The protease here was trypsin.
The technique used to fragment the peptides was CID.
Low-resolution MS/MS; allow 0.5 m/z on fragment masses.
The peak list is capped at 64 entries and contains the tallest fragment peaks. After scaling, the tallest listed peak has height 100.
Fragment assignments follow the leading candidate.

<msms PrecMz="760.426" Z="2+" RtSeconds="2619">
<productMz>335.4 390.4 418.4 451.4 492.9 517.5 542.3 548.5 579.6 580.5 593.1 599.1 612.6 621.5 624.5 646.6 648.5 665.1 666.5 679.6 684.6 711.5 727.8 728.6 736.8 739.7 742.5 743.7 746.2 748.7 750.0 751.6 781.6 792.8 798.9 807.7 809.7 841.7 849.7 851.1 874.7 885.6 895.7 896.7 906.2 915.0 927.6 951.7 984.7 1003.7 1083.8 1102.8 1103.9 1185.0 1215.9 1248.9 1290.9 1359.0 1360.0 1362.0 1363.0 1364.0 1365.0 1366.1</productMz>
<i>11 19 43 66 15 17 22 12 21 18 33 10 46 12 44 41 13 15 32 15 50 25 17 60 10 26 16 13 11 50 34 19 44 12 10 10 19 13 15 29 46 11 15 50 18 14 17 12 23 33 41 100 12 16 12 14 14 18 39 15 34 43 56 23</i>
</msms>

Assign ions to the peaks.
624.5 y6
711.5 y7 +S
874.7 y8 +Y
1003.7 y9 +E
1102.8 y10 +V
418.4 b1 +[TMTpro]-I
517.5 b2 +V
646.6 b3 +E
809.7 b4 +Y
896.7 b5 +S
1248.9 b9
390.4 a1
781.6 a4
751.6 precursor-H2O^2
1103.9 y10 13C

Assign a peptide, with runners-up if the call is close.
* [TMTpro]-IVEYSPPSAPR, 99%

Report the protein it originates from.
Bromodomain-containing protein 1 (BRD1, O95696), residues 124 to 134.